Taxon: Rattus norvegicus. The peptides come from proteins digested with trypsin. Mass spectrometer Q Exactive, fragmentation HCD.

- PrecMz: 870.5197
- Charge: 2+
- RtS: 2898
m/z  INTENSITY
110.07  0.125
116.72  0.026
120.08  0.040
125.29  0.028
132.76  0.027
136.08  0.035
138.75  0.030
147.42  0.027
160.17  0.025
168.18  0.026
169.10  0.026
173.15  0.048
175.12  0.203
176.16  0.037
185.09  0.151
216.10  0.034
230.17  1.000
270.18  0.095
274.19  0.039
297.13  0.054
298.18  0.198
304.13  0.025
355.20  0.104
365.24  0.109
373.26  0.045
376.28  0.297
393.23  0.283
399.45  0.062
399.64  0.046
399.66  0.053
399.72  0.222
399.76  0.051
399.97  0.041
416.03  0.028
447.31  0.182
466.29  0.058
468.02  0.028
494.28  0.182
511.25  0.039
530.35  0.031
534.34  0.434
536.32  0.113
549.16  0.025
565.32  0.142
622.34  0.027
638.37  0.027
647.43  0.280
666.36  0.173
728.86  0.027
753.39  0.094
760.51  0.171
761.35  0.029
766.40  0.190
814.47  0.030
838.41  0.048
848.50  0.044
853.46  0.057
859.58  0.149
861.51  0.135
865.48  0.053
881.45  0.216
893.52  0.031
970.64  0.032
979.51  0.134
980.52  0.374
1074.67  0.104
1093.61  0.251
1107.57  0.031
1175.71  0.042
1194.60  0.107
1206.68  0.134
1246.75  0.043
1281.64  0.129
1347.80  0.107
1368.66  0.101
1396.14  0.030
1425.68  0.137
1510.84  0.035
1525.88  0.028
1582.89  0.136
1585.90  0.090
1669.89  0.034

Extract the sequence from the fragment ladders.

Taking the precursor at m/z 870.5197 with its charge of 2+, we get a neutral mass of 1739.025 Da.

From the C-terminus, the y series, with water plus one proton (19.018) as its origin:
y1 376.28: +357.26 = K(+229.16)
y2 447.31: +71.03 = A
y3 534.34: +87.03 = S
y4 647.43: +113.09 = L/I
y5 760.51: +113.08 = L/I
y6 859.58: +99.07 = V
y8 1074.67: +215.09 = a mass that would fit N + T, or Q + S
y9 1175.71: +101.04 = T
y10 1246.75: +71.04 = A
y11 1347.80: +101.05 = T
Interval from the last y ion to the full peptide (MH+): 392.23 = Y with the terminal +229.16

Reading the b ions from the N-terminus, with a proton (1.007) as the start:
b1 393.23: +392.22 = Y with the terminal +229.16
b2 494.28: +101.05 = T
b3 565.32: +71.04 = A
b4 666.36: +101.04 = T
b5 753.39: +87.03 = S
b6 881.45: +128.06 = Q
b7 980.52: +99.07 = V
b8 1093.61: +113.09 = L/I
b9 1206.68: +113.07 = L/I
The whole peptide (MH+ - H2O) lies 515.34 above the last b ion, matching a stretch that the mass alone does not identify

[TMT6plex]-YTATSQVLLSAK[TMT6plex] matches; calculated mass 1739.023 Da. Telling L from I takes more than these masses.

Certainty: confident
Annotated peaks:
mz,ion
136.08,immonium Y
216.10,internal-SQ
230.17,intact tag
365.24,a_1
376.28,y_1
393.23,b_1
447.31,y_2
466.29,a_2
494.28,b_2
534.34,y_3
565.32,b_3
638.37,a_4
647.43,y_4
666.36,b_4
753.39,b_5
760.51,y_5
853.46,a_6
859.58,y_6
861.51,prec-H2O^2
881.45,b_6
980.52,b_7
1074.67,y_8
1093.61,b_8
1175.71,y_9
1206.68,b_9
1246.75,y_10
1347.80,y_11